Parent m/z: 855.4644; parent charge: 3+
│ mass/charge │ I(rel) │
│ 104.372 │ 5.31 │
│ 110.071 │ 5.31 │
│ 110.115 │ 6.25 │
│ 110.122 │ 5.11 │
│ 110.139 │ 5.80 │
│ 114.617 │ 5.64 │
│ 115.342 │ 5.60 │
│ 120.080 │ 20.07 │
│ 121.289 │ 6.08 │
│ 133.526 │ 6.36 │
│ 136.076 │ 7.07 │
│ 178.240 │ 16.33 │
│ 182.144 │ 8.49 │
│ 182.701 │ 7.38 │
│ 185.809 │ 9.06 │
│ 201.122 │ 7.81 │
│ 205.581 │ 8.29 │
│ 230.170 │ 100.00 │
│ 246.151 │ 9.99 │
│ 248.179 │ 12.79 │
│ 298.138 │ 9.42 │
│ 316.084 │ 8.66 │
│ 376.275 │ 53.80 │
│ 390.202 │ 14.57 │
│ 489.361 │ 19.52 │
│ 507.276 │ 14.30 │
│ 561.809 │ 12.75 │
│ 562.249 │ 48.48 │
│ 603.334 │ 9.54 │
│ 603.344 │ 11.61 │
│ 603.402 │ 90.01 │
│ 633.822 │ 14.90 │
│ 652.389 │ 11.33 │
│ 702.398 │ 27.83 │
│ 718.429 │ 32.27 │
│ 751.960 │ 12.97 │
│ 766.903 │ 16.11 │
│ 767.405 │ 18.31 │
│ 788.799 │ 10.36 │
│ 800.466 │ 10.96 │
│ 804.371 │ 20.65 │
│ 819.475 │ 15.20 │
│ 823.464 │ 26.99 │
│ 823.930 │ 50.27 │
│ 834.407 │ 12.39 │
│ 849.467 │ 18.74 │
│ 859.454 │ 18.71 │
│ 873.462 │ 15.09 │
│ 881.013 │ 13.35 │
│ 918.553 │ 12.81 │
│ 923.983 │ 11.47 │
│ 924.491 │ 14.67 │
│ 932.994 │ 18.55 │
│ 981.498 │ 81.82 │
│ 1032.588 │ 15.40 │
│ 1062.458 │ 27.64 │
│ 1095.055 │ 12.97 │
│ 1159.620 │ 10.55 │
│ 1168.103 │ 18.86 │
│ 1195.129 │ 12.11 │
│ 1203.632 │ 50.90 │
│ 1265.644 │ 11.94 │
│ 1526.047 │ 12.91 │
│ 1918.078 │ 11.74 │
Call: [TMT6plex]-C[Carbamidomethyl]GDLEEELK[TMT6plex]NVTN[Deamidated]NLK[TMT6plex]
P(correct): 99%
PTMs: a TMT 6/10/11-plex tag on the N-terminus, carbamidomethylation on C1, a TMT 6/10/11-plex tag on K9, deamidation on N13 and a TMT 6/10/11-plex tag on K16; Formula: C101[13C]12H189N24[15N]3O37S; Error: -2.3 ppm; Taxon: Felis catus; Precursor neutral mass: 2563.371 Da
Annotated peaks: 230.170 (whole tag), 603.402 (y3), 981.498 (b13 2+), 376.275 (y1), 823.930 (b10 2+), 562.249 (b3), 718.429 (y4), 1062.458 (b7), 804.371 (b5), 489.361 (y2), 849.467 (precursor-H2O 3+), 767.405 (b9 2+ M+1), 766.903 (b9 2+), 1032.588 (y7), 819.475 (y5), 873.462 (b11 2+), 924.491 (b12 2+ M+1), 390.202 (b1), 881.013 (y11 2+), 751.960 (y9 2+), 1095.055 (b15 2+), 918.553 (y6), 923.983 (b12 2+), 201.122 (internal VT)

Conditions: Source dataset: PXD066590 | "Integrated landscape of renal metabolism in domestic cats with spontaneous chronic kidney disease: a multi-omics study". organism=Felis catus. Conditions of this sample: material: kidney medulla. Enzyme: trypsin. What were the spectra measured on? Orbitrap Fusion Lumos.